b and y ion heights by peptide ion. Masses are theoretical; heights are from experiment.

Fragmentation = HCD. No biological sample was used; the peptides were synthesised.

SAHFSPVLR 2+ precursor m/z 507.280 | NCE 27
159.076 17 b2
175.119 58 y1
288.203 10 y2
296.135 326 b3
428.245 999 y7^2
443.204 100 b4
463.764 74 y8^2
484.324 128 y4
530.236 48 b5
571.356 400 y5
718.425 620 y6
726.357 18 b7
839.441 19 b8
855.484 55 y7

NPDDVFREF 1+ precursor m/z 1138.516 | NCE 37
166.086 158 y1
212.103 354 b2
442.157 999 b4
451.230 239 y3
697.367 667 y5
812.394 261 y6

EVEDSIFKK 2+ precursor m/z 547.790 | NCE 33
147.113 941 y1
275.208 491 y2
369.213 104 y6^2
422.276 543 y3
535.360 184 y4
622.392 541 y5
737.419 999 y6
866.462 427 y7

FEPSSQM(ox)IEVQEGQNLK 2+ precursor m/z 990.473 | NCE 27
147.113 20 y1
260.197 23 y2
277.118 63 b2
374.171 5 b3
374.240 39 y3
461.203 6 b4
502.298 12 y4
559.320 67 y5
652.829 4 y11^2
676.294 17 b6
688.362 68 y6
716.859 6 y12^2
760.375 9 y13^2
803.891 5 y14^2
816.421 100 y7
823.329 22 b7
852.417 999 y15^2
915.489 87 y8
916.938 9 y16^2
936.413 29 b8
1044.532 135 y9
1065.456 15 b9
1157.616 78 y10
1164.524 14 b10
1292.583 6 b11
1304.651 62 y11
1421.625 6 b12
1432.710 24 y12
1519.742 24 y13
1606.774 12 y14
1703.827 26 y15
1720.748 4 b15

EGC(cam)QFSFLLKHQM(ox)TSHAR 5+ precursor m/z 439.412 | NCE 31
175.119 395 y1
187.071 50 b2
192.111 40 y3^2
246.156 162 y2
328.487 35 y8^3
347.102 104 b3
371.186 98 y9^3
383.215 199 y3
408.880 225 y10^3
423.698 89 y7^2
446.575 340 y11^3
470.247 294 y4
475.161 94 b4
492.227 999 y8^2
495.598 314 y12^3
524.609 114 y13^3
556.275 570 y9^2
571.295 307 y5
612.817 775 y10^2
669.359 476 y11^2
674.329 146 b11^2
718.330 149 y6
846.389 161 y7
983.448 135 y8

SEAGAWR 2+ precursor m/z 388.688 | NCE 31
175.119 165 y1
217.082 425 b2
245.132 6 y4^2
280.651 5 y5^2
288.119 19 b3
345.172 23 y6^2
361.198 95 y2
432.235 55 y3
489.257 375 y4
560.294 999 y5
689.337 30 y6

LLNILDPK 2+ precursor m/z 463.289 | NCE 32
147.113 62 y1
227.175 170 b2
244.166 999 y2
341.218 206 b3
350.205 1 y6^2
359.193 66 y3
406.747 2 y7^2
454.302 27 b4
472.277 88 y4
567.386 3 b5
585.361 63 y5
699.404 356 y6
812.488 77 y7

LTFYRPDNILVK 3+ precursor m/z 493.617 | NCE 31
147.113 240 y1
215.139 187 b2
246.181 218 y2
359.265 67 y3
399.740 4 y7^2
472.349 9 y4
477.790 30 y8^2
504.251 52 b8^2
559.322 234 y9^2
560.793 27 b9^2
586.392 41 y5
632.856 999 y10^2
666.869 5 b11^2
683.380 811 y11^2
798.472 44 y7
1007.495 106 b8
1117.636 6 y9
1120.579 124 b9
1233.663 3 b10